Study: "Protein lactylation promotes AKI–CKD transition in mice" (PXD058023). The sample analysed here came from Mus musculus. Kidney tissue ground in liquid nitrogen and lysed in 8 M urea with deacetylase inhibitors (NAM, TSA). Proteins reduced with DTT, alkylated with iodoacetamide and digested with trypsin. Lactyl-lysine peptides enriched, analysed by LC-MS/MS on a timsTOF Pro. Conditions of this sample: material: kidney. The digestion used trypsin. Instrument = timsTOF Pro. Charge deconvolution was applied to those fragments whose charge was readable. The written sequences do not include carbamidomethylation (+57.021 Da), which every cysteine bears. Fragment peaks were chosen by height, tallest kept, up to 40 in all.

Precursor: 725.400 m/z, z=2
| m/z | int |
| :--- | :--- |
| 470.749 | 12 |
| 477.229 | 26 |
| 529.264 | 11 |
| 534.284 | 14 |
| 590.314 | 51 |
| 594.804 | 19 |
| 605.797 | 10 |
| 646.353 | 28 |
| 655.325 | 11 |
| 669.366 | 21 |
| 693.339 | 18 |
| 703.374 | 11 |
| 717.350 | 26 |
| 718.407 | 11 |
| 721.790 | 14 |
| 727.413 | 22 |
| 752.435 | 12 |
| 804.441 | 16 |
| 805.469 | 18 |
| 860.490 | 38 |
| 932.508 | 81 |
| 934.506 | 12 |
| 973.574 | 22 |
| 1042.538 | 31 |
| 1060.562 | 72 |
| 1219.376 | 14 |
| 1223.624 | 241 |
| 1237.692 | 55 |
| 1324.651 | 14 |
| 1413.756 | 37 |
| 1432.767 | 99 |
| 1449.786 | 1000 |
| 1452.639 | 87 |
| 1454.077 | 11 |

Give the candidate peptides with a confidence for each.
* IIYQQK[+86.0368]IDGTGK (0.90)

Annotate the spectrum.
{"477.229": "y5", "590.314": "y6", "646.353": "b5", "804.441": "y7", "860.490": "b6", "932.508": "y8", "973.574": "b7", "1042.538": "y9-H2O", "1060.562": "y9", "1223.624": "y10", "1449.786": "precursor"}

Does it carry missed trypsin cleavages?
Missed cleavages: none.

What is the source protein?
Low-density lipoprotein receptor-related protein 2 (Lrp2, A2ARV4), residues 763 to 774.